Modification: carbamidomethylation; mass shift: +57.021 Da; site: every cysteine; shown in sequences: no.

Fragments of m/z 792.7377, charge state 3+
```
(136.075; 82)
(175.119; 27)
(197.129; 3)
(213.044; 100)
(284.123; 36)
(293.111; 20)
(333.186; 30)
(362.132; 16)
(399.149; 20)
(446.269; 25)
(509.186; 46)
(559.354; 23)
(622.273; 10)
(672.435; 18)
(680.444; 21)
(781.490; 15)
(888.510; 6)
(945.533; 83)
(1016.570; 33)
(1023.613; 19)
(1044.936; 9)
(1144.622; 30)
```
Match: DTYEILDPADVGAAGSEIILSAR
Estimated confidence: 99%
Modifications: none | Formula: C103H166N26O38 | Error: +2.4 ppm | Matched intensity: 75% | Backbone bonds with an ion: 11 of 22 | Stretches of unproven order: D1-E4, L6-V11, G12-A13, S16-E17, S21-A22
Assigned peaks:
175.119	y1 +R
333.186	y3 +SA
446.269	y4 +L
559.354	y5 +I
672.435	y6 +I
888.510	y8 +SE
945.533	y9 +G
1016.570	y10 +A
1144.622	y12 +GA
509.186	b4
622.273	b5 +I
362.132	b3-H2O
284.123	internal DPA
293.111	internal YE
399.149	internal DPAD
136.075	imm. Y

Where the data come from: Digestion of the proteins employed trypsin. Spectra were acquired on Q Exactive.